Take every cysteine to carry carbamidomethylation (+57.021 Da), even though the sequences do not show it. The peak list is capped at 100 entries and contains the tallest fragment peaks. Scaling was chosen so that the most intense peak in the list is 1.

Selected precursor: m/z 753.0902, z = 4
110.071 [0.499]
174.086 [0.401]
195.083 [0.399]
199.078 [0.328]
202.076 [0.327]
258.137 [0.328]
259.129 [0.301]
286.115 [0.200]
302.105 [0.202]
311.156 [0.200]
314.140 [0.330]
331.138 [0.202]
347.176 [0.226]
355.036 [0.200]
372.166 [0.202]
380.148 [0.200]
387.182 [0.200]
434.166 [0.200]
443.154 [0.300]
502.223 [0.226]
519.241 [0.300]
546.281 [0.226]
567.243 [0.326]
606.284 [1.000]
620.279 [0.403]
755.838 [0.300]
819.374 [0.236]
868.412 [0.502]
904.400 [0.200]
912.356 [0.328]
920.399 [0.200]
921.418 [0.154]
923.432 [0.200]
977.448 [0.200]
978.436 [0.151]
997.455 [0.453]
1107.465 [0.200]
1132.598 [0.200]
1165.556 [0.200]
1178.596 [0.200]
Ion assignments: 519.241 y4, 606.284 y5 +S, 868.412 y7 +YV, 997.455 y8 +E, 620.279 y10++ +EI, 259.129 y2-NH3, 387.182 y3-H2O, 502.223 y4-NH3, 372.166 b3-H2O, 110.071 H immonium
Rank 1: ELM(+15.99)QEEIVHADENSEEIEYVSNEEK, probability 60%
Neutral mass: 3008.332 Da

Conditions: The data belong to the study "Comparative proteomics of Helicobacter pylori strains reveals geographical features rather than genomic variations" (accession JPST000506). Sample conditions: organism: Helicobacter pylori. Cleavage enzyme: trypsin.